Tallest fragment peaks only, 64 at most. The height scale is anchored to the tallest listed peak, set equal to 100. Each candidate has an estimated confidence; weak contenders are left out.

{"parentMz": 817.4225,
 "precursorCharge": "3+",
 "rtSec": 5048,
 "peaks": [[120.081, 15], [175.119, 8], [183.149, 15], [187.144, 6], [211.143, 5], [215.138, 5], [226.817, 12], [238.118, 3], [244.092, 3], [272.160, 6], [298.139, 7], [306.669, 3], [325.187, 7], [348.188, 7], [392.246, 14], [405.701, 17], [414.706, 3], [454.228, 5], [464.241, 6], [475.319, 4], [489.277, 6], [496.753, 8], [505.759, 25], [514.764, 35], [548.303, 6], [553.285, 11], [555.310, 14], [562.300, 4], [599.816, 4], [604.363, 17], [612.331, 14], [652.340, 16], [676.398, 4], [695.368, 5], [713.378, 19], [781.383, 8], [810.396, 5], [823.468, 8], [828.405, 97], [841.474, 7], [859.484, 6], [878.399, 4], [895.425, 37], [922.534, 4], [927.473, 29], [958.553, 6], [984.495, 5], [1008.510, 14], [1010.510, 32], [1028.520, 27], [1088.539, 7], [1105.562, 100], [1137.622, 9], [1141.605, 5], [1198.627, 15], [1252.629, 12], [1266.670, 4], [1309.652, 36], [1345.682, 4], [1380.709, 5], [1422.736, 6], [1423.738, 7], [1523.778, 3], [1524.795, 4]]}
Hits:
1) [TMTpro]-SYGTDVTLGFPINEYNSLR (99%)
Mods: a TMTpro tag on the N-terminus | Calculated monoisotopic mass: 2449.2450 Da | Precursor mass error: +0.3 ppm | Bonds covered: 16 of 18 | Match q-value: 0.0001 | Measured neutral mass: 2449.246 Da
Fragment assignments:
F immonium 120.081
y1 175.119
internal PI-CO 183.149
internal TL-CO 187.144
internal PI 211.143
internal TL 215.138
internal NE 244.092
internal TLG 272.160
internal PIN 325.187
b1 392.246
internal PINE 454.228
y4 489.277
y9 2+ 553.285
b2 555.310
b3 612.331
y5 652.340
b4-H2O 695.368
b4 713.378
y6 781.383
b5-H2O 810.396
b5 828.405
y7-NH3 878.399
y7 895.425
b6 927.473
y8 1008.510
b7-H2O 1010.510
b7 1028.520
y9-NH3 1088.539
y9 1105.562
b8 1141.605
b9 1198.627
y10 1252.629
y11 1309.652
y12 1422.736
y12 M+1 1423.738
y13 1523.778

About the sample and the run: The protein sample was treated with trypsin for digestion. Source instrument: Orbitrap Fusion Lumos.